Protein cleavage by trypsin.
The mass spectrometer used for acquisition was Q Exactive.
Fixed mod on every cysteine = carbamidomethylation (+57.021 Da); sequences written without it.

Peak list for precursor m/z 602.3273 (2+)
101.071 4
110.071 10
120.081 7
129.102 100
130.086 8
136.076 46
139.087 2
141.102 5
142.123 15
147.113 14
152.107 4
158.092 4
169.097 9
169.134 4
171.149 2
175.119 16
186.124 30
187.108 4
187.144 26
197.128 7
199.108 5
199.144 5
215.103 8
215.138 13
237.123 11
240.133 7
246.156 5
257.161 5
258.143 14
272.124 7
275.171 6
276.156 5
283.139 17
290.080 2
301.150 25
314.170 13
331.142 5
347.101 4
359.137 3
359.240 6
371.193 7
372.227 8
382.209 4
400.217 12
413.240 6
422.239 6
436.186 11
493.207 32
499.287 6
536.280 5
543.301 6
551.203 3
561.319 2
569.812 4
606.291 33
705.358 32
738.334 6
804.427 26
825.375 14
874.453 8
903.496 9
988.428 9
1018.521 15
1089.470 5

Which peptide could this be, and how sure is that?
GKDVVVLGCEK
Confidence in the match: very strong
Next best: none found

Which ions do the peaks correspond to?
* 129.102 = y1-H2O
* 606.291 = y5
* 705.358 = y6
* 493.207 = y4
* 186.124 = b2
* 804.427 = y7
* 301.150 = b3
* 283.139 = b3-H2O
* 1018.521 = y9
* 258.143 = y2-H2O
* 147.113 = y1
* 314.170 = int DVV
* 400.217 = b4
* 436.186 = y3
* 903.496 = y8
* 169.097 = b2-NH3
* 215.103 = int DV
* 372.227 = a4
* 130.086 = y1-NH3
* 413.240 = int DVVV
* 499.287 = b5
* 276.156 = y2
* 199.144 = int VV
* 331.142 = int LGC
* 382.209 = b4-H2O
* 187.108 = int DV-CO
* 347.101 = int GCE
* 290.080 = int CE
* 171.149 = int VV-CO

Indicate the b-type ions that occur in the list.
b2, b3, b4 and b5.

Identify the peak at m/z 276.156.
Ion: y2. m/z: 276.156. Corresponds to the last 2 residues (EK), charge 1+.